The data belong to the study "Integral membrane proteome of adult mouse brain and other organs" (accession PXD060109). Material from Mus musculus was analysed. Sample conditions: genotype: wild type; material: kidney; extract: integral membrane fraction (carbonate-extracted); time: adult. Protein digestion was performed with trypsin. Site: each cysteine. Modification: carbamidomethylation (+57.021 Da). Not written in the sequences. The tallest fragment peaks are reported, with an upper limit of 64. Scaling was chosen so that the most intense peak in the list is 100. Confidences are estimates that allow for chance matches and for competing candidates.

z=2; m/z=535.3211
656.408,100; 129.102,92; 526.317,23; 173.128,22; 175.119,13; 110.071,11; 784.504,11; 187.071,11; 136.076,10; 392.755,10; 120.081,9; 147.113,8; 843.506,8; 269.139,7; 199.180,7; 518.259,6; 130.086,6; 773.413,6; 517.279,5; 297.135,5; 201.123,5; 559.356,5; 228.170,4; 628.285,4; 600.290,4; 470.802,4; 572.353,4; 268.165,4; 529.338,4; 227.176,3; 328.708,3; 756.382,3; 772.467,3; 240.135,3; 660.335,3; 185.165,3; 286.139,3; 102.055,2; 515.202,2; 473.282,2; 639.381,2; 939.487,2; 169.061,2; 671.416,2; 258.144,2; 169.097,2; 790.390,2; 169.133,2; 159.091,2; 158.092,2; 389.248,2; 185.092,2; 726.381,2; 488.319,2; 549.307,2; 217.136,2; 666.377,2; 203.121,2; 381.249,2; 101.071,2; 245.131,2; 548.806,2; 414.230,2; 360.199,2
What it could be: {"EGVKPAVLTR": 0.99}
Mass error: -1.4 ppm
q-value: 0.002
Protein match: Band 3 anion transport protein (Slc4a1, P04919)
Measured neutral mass: 1068.628 Da
Stretches of unproven order: L8-T9
Fragment assignments: 656.408 -> y(6); 526.317 -> parent-H2O^2; 175.119 -> y(1); 784.504 -> y(7); 187.071 -> b(2); 392.755 -> y(7)^2; 559.356 -> y(5); 228.170 -> int VK; 470.802 -> y(9)^2; 268.165 -> int PAV; 328.708 -> y(6)^2; 286.139 -> b(3); 102.055 -> a(1); 639.381 -> y(6)-NH3; 169.061 -> b(2)-H2O; 258.144 -> a(3); 169.097 -> int PA; 158.092 -> y(1)-NH3; 389.248 -> y(3); 488.319 -> y(4); 381.249 -> int PAVL; 414.230 -> b(4)